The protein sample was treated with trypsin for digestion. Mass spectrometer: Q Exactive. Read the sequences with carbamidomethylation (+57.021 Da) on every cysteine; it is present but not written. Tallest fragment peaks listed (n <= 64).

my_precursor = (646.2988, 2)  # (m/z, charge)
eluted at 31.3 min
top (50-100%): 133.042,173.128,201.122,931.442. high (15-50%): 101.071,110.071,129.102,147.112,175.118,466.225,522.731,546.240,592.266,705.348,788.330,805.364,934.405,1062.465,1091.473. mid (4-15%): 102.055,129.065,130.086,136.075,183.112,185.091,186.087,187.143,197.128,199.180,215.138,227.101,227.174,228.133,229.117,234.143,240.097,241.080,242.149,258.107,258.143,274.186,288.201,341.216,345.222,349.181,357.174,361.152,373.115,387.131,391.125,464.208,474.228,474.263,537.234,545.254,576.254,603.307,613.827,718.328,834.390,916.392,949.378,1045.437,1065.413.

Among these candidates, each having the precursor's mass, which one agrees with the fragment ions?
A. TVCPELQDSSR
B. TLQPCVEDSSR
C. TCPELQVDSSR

TVCPELQDSSR (A).

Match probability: 99%
Marked peaks: 175.118 (y1 +R); 349.181 (y3 +SS); 464.208 (y4 +D); 592.266 (y5 +Q); 705.348 (y6 +L); 834.390 (y7 +E); 931.442 (y8 +P); 466.225 (y8^2); 1091.473 (y9 +C); 546.240 (y9^2); 201.122 (b2 +TV); 361.152 (b3 +C); 537.234 (y9-H2O^2); 183.112 (b2-H2O); 173.128 (a2); 227.101 (internal PE); 242.149 (internal LQ); 357.174 (internal LQD); 387.131 (internal CPE); 101.071 (immonium Q); 102.055 (immonium E); 133.042 (immonium C(cam))